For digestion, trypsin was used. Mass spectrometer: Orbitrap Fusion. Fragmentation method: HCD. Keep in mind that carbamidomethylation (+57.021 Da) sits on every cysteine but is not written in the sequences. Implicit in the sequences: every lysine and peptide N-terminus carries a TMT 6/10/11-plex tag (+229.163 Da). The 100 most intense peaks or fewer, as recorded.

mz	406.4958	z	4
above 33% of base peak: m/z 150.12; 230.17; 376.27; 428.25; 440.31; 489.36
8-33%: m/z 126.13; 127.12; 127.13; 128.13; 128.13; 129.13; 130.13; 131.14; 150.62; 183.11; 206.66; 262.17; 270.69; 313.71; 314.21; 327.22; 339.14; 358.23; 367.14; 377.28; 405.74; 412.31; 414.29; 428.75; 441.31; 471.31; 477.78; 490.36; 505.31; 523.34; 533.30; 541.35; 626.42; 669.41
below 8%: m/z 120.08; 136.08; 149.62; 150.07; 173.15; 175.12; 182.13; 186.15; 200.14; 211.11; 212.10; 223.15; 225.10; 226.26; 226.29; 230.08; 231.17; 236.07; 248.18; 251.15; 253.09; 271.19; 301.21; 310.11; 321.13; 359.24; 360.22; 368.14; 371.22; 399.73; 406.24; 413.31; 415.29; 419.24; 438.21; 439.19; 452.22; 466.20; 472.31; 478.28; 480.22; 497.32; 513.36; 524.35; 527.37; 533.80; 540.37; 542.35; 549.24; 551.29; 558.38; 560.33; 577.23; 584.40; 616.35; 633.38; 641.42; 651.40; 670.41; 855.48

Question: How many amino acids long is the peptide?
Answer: 11 residues long.

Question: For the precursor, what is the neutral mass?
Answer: By the relation M = (m/z − 1.00728) × 4, M is 1621.954 Da.

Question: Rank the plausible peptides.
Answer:
1. PLTQVGGDHIK, 0.99

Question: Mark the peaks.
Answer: 376.27 (y1) | 230.17 (cleaved tag) | 489.36 (y2) | 440.31 (b2) | 428.25 (y6++) | 127.13 (tag reporter) | 129.13 (tag reporter) | 523.34 (b3-H2O) | 313.71 (y3++) | 126.13 (tag reporter) | 130.13 (tag reporter) | 127.12 (tag reporter) | 128.13 (tag reporter) | 412.31 (a2) | 128.13 (tag reporter) | 131.14 (tag reporter) | 541.35 (b3) | 367.14 (internal-GGDH) | 428.75 (y6++ isotope) | 477.78 (y7++) | 377.28 (y1 isotope) | 533.30 (y8-NH3++) | 669.41 (b4) | 441.31 (b2 isotope) | 490.36 (y2 isotope) | 626.42 (y3) | 314.21 (y3++ isotope) | 327.22 (b1) | 223.15 (internal-HI-CO) | 478.28 (y7++ isotope) | 533.80 (y8-NH3++ isotope) | 253.09 (internal-DH) | 419.24 (y6-H2O++) | 231.17 (cleaved tag isotope) | 310.11 (internal-GDH) | 641.42 (a4) | 524.35 (b3-H2O isotope) | 371.22 (y4++) | 413.31 (a2 isotope) | 542.35 (b3 isotope) | 251.15 (internal-HI) | 513.36 (a3) | 651.40 (b4-H2O) | 399.73 (y5++) | 225.10 (internal-DH-CO) | 855.48 (y6) | 230.08 (internal-GGD) | 368.14 (internal-GGDH isotope) | 359.24 (y1-NH3)

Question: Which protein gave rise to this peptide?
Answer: Filamin-B (FLNB, O75369), residues 1257 to 1267.

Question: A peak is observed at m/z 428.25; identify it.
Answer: Ion y6++ is the peak at m/z 428.25: the last 6 residues (GGDHIK), charge 2+.

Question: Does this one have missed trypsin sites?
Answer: No.